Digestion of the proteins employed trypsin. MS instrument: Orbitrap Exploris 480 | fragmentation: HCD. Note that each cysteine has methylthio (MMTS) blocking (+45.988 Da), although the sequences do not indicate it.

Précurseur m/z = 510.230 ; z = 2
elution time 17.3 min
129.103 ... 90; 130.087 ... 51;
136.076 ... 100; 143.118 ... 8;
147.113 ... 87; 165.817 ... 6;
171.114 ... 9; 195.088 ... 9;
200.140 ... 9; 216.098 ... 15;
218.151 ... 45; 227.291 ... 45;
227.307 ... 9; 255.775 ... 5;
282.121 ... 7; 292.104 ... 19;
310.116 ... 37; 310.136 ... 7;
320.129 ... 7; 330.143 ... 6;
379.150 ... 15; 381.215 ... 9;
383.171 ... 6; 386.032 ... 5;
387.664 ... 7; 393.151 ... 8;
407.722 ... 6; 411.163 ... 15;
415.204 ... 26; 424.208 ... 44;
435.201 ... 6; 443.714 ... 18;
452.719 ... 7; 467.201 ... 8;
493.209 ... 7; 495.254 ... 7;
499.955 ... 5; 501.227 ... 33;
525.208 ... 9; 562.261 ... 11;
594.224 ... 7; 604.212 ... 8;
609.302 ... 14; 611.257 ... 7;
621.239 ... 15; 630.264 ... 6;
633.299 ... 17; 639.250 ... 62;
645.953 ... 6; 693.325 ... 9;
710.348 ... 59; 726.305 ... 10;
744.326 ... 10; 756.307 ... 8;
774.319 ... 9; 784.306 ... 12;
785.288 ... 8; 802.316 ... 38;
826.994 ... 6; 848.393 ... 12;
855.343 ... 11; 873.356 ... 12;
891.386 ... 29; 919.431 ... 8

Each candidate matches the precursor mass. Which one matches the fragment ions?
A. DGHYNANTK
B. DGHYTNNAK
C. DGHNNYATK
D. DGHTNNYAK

Result: D, DGHTNNYAK.

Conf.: 99%
Peak labels: 147.11 = y(1), 218.15 = y(2), 381.22 = y(3), 495.25 = y(4), 609.30 = y(5), 710.35 = y(6), 424.21 = y(7)^2, 452.72 = y(8)^2, 310.12 = b(3), 411.16 = b(4), 525.21 = b(5), 639.25 = b(6), 320.13 = b(6)^2, 802.32 = b(7), 873.36 = b(8), 129.10 = y(1)-H2O, 130.09 = y(1)-NH3, 200.14 = y(2)-H2O, 693.33 = y(6)-NH3, 415.20 = y(7)-H2O^2, 443.71 = y(8)-H2O^2, 292.10 = b(3)-H2O, 393.15 = b(4)-H2O, 621.24 = b(6)-H2O, 784.31 = b(7)-H2O, 785.29 = b(7)-NH3, 855.34 = b(8)-H2O, 282.12 = a(3), 383.17 = a(4), 611.26 = a(6), 774.32 = a(7), 501.23 = parent-H2O^2, 195.09 = int. GH, 216.10 = int. TN, 330.14 = int. TNN, 467.20 = int. HTNN, 493.21 = int. TNNY, 136.08 = immonium Y